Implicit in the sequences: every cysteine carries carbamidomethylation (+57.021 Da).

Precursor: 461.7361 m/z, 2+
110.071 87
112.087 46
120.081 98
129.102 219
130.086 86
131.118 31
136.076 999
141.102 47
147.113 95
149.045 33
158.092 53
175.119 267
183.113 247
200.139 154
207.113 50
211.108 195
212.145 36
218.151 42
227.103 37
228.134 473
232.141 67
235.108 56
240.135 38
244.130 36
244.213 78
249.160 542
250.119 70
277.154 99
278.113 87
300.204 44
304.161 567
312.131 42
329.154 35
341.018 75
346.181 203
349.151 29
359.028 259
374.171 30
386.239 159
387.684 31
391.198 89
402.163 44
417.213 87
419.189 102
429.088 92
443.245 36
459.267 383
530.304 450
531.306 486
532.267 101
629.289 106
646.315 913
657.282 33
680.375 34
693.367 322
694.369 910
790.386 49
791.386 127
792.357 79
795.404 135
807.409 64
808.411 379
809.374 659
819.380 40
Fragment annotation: 112.087 [imm R-NH3], 136.076 [imm Y], 158.092 [y1-NH3], 175.119 [y1], 249.160 [a2], 250.119 [internal YN-CO], 277.154 [b2], 278.113 [internal YN], 304.161 [y2], 374.171 [b3-NH3], 391.198 [b3], 402.163 [y3-NH3], 419.189 [y3], 532.267 [y4], 629.289 [y5-NH3], 646.315 [y5], 792.357 [y6-NH3], 809.374 [y6]
Peptide call: IYNLDER
How sure: 99%
Other possibilities: nothing close
Mods: none; Formula: C40H63N11O14; Calculated monoisotopic mass: 921.4556 Da; Bonds covered: 6 of 6; Protein: Adapter-related protein complex 3 (AP-3) subunit, putative (EHI_083430, B1N424); Position in protein: 173-179; Precursor neutral mass: 921.458 Da; Residues whose order the peaks leave open: none
Likely co-fragmented peptide: LNYALNGR/2 at m/z 460.75, with 228.134 [b2], 232.141 [y2], 346.181 [y3], 459.267 [y4], 530.304 [y5], 693.367 [y6], 807.409 [y7]

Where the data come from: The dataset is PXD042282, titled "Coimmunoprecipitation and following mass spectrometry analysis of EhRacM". Taxonomy: Entamoeba histolytica HM-1:IMSS. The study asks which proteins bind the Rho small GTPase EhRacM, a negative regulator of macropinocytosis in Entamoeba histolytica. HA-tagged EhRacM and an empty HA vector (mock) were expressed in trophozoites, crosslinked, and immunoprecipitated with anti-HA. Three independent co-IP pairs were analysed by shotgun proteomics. Proteins were digested with trypsin. MS instrument: Orbitrap Fusion Lumos.